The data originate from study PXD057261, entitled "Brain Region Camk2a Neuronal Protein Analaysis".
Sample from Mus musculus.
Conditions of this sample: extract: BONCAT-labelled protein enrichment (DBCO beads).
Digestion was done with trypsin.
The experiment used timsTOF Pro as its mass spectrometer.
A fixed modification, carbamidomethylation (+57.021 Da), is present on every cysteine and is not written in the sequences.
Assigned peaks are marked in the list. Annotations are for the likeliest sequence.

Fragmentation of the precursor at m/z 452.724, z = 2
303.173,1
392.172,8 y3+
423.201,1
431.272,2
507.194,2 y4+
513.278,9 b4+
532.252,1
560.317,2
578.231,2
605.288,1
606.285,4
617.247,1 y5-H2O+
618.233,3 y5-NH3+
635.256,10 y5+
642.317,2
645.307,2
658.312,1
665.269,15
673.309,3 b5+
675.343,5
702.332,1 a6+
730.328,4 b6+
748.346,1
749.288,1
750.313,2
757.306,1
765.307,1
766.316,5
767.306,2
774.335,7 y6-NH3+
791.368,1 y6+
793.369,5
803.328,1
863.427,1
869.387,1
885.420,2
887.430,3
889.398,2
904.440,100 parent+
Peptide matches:
1. LRQDCGR [almost certain, 99%]
Modifications: only the fixed ones
Formula: C34H61N15O12S
Theoretical neutral mass: 903.4345 Da
Explained intensity: 68%
Backbone bonds with an ion: 6 of 6
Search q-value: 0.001
Protein: Kinectin (Ktn1, Q61595)
Location: 454-460
Stretches of unproven order: none